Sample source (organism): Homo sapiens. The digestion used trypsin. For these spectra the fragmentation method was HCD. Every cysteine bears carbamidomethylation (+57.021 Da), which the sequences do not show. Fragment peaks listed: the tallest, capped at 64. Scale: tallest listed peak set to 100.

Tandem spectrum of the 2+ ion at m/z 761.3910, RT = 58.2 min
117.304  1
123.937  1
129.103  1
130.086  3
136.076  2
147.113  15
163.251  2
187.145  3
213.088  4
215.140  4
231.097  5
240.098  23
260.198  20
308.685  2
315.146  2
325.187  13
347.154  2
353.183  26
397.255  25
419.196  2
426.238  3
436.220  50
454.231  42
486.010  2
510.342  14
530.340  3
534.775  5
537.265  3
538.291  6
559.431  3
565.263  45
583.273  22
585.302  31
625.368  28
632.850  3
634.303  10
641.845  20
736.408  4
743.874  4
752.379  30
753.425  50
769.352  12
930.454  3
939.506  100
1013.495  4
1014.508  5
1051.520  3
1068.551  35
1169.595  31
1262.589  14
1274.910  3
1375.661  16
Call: [-17.0265]-QQLTEWQDLHLK 0.99
Formula: C69H104N18O21
Share of listed intensity explained: 91%
Bond coverage: 10 of 11
Organism: Homo sapiens
Neutral mass: 1520.767 Da
Annotation: y1-H2O (129.10); y1-NH3 (130.09); y1 (147.11); int(LT-CO) (187.15); int(TE-H2O) (213.09); int(LT) (215.14); int(TE) (231.10); b2 (240.10); y2 (260.20); int(WQ) (315.15); a3 (325.19); b3 (353.18); y3 (397.26); a4 (426.24); b4-H2O (436.22); b4 (454.23); y4 (510.34); y8++ (534.78); b5-H2O (565.26); b5 (583.27); y9++ (585.30); y5 (625.37); y10++ (641.85); precursor-H2O++ (752.38); y6 (753.43); b6 (769.35); y7 (939.51); y8-NH3 (1051.52); y8 (1068.55); y9 (1169.60); b10 (1262.59); b11 (1375.66)